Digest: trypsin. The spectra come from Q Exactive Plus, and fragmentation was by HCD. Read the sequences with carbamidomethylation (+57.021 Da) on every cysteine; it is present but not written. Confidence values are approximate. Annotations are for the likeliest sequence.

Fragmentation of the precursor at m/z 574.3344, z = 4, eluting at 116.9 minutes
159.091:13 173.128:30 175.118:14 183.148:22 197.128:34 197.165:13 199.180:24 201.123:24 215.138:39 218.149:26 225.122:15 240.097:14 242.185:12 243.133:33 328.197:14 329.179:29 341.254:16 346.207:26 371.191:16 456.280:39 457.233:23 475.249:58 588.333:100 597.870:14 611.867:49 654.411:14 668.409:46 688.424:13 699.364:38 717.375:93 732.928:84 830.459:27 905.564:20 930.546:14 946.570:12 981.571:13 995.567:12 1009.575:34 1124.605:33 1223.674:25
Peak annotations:
| m/z | ion |
|---|---|
| 218.149 | y2 +AK |
| 346.207 | y3 +Q |
| 475.249 | y4 +E |
| 588.333 | y5 +I |
| 717.375 | y6 +E |
| 830.459 | y7 +I |
| 242.185 | b2 +KL |
| 341.254 | b3 +V |
| 456.280 | b4 +D |
| 611.867 | b10 2+ |
| 668.409 | b11 2+ +L |
| 732.928 | b12 2+ +E |
| 201.123 | y2-NH3 |
| 328.197 | y3-H2O |
| 329.179 | y3-NH3 |
| 699.364 | y6-H2O |
| 995.567 | b8-NH3 |
| 215.138 | internal-LE-CO |
| 225.122 | internal-LE-H2O |
| 243.133 | internal-LE |
| 371.191 | internal-IEQ |
| 159.091 | W immonium |
Peptide candidates:
1. KLVDTWLRPLLEIEIEQAK (confidence 99%)
Modified residues: none
Monoisotopic mass: 2293.3046 Da
Precursor mass error: +1.7 ppm
Matched intensity: 69%
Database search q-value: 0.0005
Neutral mass: 2293.308 Da